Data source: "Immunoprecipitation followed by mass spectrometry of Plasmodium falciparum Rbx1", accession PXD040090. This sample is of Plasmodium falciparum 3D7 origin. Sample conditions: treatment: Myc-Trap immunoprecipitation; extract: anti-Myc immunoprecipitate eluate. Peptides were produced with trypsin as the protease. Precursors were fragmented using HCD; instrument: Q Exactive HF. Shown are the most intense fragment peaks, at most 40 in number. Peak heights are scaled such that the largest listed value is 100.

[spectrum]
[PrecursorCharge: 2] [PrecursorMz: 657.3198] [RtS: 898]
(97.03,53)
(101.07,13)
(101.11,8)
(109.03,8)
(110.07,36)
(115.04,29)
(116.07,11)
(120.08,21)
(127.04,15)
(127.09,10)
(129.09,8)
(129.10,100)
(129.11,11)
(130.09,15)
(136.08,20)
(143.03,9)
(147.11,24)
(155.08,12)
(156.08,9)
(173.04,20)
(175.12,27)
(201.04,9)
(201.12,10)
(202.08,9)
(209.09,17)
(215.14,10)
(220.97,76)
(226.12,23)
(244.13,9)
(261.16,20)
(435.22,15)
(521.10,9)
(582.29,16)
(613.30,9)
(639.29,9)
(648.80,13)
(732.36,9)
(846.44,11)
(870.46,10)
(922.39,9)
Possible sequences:
  KNDSSSIFSSNK (90%)
Monoisotopic mass: 1312.6259 Da
Precursor error: -0.7 ppm
Share of listed intensity explained: 34%
Bonds covered: 4 of 11
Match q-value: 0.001
Source protein: VPS13 domain-containing protein, putative (PF3D7_1346400, C0H5H6)
Protein positions: 4043-4054
Organism: Plasmodium falciparum
Residues whose order the peaks leave open: K1-I7
Assignments:
- y1-H2O, 129.10
- y1, 147.11
- b2-NH3, 226.12
- imm F, 120.08
- y2, 261.16
- y5, 582.29
- y1-NH3, 130.09
- y4, 435.22
- y2-NH3, 244.13
- a1, 101.11